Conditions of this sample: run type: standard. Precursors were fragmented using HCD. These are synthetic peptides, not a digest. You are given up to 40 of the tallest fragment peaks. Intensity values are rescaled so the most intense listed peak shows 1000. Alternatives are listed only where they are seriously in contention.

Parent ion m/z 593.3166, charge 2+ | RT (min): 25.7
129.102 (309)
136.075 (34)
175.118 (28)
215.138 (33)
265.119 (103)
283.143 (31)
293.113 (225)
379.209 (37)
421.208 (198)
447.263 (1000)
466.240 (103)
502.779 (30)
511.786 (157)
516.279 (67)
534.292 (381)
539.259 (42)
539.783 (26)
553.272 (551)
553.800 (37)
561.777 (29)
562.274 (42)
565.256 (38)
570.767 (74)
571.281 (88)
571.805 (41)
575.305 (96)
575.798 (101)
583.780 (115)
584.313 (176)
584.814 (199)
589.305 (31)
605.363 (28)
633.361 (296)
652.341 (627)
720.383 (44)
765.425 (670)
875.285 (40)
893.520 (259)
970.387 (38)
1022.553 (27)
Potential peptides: {"YEKLVSSGFR": "99%"}
PTMs: none
Chemical formula: C54H84N14O16
Backbone bonds with an ion: 8 of 9
What each peak is:
175.118  y(1)
379.209  y(3)
466.240  y(4)
553.272  y(5)
652.341  y(6)
765.425  y(7)
893.520  y(8)
447.263  y(8)++
1022.553  y(9)
511.786  y(9)++
293.113  b(2)
421.208  b(3)
534.292  b(4)
633.361  b(5)
502.779  y(9)-H2O++
516.279  b(4)-H2O
265.119  a(2)
605.363  a(5)
584.313  prec-H2O++
136.075  Imm-Y
584.814  prec-H2O++ isotope